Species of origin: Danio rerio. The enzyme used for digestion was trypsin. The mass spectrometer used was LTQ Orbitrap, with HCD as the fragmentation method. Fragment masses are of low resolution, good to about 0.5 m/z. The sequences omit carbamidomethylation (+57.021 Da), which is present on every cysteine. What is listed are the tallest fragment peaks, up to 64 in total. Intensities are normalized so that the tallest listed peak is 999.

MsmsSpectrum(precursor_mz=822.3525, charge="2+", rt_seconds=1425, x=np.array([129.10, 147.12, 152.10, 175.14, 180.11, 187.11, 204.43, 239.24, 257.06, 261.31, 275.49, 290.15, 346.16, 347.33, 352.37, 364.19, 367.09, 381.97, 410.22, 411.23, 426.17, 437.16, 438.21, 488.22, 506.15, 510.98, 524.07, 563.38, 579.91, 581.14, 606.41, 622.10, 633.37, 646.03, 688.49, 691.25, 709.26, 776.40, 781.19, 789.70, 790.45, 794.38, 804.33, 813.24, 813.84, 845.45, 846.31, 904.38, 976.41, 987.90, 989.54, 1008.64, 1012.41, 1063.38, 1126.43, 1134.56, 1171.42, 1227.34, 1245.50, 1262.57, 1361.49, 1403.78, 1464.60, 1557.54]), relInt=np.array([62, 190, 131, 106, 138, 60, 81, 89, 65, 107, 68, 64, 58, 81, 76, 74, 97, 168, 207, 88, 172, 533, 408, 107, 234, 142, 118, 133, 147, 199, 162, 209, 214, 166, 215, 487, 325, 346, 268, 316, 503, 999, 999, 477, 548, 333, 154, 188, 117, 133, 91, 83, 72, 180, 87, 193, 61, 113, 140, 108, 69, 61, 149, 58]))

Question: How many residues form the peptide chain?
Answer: It contains 15 residues.

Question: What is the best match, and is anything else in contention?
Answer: [Acetyl]-HSDQASMPDDTAAQK
ID confidence: strong
Other candidates: none

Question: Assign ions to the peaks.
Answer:
y1-H2O+: 129.10
y1+: 147.12
a1+: 152.10
b1+: 180.11
a2+: 239.24
y2-H2O+: 257.06
y3+: 346.16
b3-H2O+: 364.19
b3+: 381.97
b5-H2O+: 563.38
b5+: 581.14
y6+: 633.37
b7-H2O+: 781.19
precursor-H2O++: 813.84
y8+: 845.45
y8+ 13C: 846.31
y9+: 976.41
y10+: 1063.38
b10+: 1126.43
y11+: 1134.56
b11+: 1227.34
y12-NH3+: 1245.50
y12+: 1262.57
y14+: 1464.60